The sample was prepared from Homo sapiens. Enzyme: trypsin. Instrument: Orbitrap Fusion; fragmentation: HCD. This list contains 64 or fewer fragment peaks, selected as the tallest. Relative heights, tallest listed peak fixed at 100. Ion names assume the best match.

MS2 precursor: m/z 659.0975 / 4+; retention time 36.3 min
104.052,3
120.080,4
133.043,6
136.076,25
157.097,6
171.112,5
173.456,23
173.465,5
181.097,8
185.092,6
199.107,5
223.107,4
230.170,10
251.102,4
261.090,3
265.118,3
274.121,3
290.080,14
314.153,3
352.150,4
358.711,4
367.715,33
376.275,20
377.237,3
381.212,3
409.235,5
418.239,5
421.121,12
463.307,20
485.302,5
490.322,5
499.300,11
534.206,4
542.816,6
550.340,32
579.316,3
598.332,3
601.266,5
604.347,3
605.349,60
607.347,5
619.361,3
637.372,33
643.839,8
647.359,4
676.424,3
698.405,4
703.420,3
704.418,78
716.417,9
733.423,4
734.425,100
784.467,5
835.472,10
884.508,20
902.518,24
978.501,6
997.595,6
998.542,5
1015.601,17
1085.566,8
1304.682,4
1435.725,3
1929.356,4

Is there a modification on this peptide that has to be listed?
Yes. Mods: a TMT 6/10/11-plex tag on the N-terminus, carbamidomethylation on C8 and a TMT 6/10/11-plex tag on K19.

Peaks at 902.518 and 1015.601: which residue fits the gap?
Gap of 113.083 observed, consistent with residue mass 113.084 for leucine or isoleucine (L/I).

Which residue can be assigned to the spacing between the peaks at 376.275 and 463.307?
A residue mass of 87.032, that of serine (S), matches the observed gap of 87.032.

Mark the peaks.
y5+ (734.425); b4+ (704.418); b3+ (605.349); y4+ (637.372); y5++ (367.715); y3+ (550.340); immonium Y (136.076); b6+ (902.518); b6-H2O+ (884.508); y2+ (463.307); y1+ (376.275); b7+ (1015.601); int C(cam)E (290.080); int C(cam)EM (421.121); cleaved tag (230.170); y6+ (835.472); y5-H2O+ (716.417); y8+ (1085.566); int PT-H2O (181.097); int PS-CO (157.097); b7-H2O+ (997.595); int PS (185.092); immonium C(cam) (133.043); int PTLC(cam)E (601.266); y6-H2O++ (409.235); int PT (199.107); y6++ (418.239); b2+ (490.322); y7+ (998.542); int PT-CO (171.112); b9+ (1304.682); int SYT (352.150); int SY-CO (223.107); int SY (251.102); y5-H2O++ (358.711); immonium F (120.080); int LC(cam)EM (534.206); int EM (261.090); int YT (265.118); y4-H2O+ (619.361); b1+ (377.237); b10+ (1435.725); a4+ (676.424); int LC(cam) (274.121); immonium M (104.052)

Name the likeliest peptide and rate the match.
(tmt)-FIDVPTLC(cam)EMLSYTPSSSK(tmt)
How sure: firm, 99%

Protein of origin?
Mannose-6-phosphate isomerase (MPI, P34949), residues 302 to 320.

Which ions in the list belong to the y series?
y1, y2, y3, y4, y5, y6, y7 and y8.

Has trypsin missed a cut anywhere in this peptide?
Missed sites: 0.